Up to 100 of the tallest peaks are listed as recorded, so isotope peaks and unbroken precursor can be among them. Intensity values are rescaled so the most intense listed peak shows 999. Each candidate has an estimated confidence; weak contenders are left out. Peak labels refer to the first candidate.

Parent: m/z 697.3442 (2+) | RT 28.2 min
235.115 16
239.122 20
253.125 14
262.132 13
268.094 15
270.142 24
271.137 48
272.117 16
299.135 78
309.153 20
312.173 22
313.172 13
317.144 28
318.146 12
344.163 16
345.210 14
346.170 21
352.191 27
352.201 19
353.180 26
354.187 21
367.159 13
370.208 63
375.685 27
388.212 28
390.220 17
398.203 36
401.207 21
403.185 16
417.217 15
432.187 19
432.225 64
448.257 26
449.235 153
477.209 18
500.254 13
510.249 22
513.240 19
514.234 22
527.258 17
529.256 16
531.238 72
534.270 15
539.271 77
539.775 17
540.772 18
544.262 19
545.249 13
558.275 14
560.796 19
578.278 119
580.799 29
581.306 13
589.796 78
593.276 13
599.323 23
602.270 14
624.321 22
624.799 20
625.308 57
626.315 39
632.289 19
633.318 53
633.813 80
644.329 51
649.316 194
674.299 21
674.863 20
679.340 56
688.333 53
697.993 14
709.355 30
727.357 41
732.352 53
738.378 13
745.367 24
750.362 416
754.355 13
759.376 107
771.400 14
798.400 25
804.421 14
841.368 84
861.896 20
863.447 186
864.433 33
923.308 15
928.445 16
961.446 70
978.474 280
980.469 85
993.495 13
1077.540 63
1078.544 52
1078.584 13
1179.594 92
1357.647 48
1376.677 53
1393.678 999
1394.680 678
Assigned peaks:
312.17,y2
449.24,y3
578.28,y4
649.32,y5
750.36,y6
375.69,y6++
863.45,y7
432.23,y7++
978.47,y8
1077.54,y9
539.27,y9++
589.80,y10++
633.32,y11++
317.14,b4
531.24,b6
644.33,b7
745.37,b8
632.29,y5-NH3
732.35,y6-H2O
961.45,y8-NH3
580.80,y10-H2O++
624.80,y11-NH3++
299.14,b4-H2O
398.20,b5-H2O
727.36,b8-H2O
798.40,b9-H2O
688.33,prec-H2O++
1393.68,prec
318.15,b4 isotope
539.78,y9++ isotope
581.31,y10-H2O++ isotope
1078.54,y9 isotope
1394.68,prec isotope
Sequences that fit:
  GASTVDLTAEHHR, very high
Molecular formula: C57H92N20O21
Theoretical neutral mass: 1392.6746 Da
Precursor error: -0.5 ppm
Share of listed intensity explained: 69%
Bond coverage: 10 of 12
Source protein: phospholipase C (CCNA_03126, A0A0H3CCF7)
Residues: 365-377
Termini: one end was not made by the enzyme
Residues the ladder does not order: G1-A2, H12-R13

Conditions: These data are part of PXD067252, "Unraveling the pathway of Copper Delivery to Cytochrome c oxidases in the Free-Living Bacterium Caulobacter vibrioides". This sample is of Caulobacter vibrioides NA1000 origin. Protease used: trypsin. For these measurements the instrument was timsTOF Pro.